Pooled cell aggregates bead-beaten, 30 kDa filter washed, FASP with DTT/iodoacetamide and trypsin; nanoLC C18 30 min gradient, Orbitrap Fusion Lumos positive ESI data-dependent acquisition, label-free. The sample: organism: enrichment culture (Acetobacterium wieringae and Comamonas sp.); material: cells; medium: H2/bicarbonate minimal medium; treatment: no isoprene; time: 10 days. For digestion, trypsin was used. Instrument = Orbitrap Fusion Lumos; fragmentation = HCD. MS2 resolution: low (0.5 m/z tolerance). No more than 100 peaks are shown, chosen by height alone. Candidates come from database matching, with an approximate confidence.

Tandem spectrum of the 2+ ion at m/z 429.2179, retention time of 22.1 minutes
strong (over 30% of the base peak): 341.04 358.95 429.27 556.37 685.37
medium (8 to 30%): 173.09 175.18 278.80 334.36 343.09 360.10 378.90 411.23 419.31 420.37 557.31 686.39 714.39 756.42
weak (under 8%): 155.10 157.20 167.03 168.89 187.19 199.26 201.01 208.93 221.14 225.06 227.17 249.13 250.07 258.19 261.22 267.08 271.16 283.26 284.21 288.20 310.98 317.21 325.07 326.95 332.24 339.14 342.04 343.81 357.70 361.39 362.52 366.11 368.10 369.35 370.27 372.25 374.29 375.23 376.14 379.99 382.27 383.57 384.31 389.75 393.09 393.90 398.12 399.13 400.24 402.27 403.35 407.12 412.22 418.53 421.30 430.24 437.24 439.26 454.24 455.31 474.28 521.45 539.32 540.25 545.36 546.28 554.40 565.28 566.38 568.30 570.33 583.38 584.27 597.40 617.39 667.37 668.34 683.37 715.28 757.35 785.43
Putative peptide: TAEHMIR (prob. 99%)
Mods: none
Formula: C35H60N12O11S
Calculated monoisotopic mass: 856.4225 Da
Intensity explained: 37%
Measured neutral mass: 856.421 Da
Order not shown by the fragments: none
Fragment assignments: 685.37 (y5), 556.37 (y4), 278.80 (y4^2), 419.31 (y3), 378.90 (y6^2), 334.36 (y5-H2O^2), 686.39 (y5 isotope), 173.09 (b2), 557.31 (y4 isotope), 175.18 (y1), 343.09 (y5^2), 756.42 (y6), 411.23 (a4), 288.20 (y2), 667.37 (y5-H2O), 439.26 (b4), 539.32 (y4-NH3), 284.21 (b3-H2O), 570.33 (b5), 683.37 (b6), 402.27 (y3-NH3)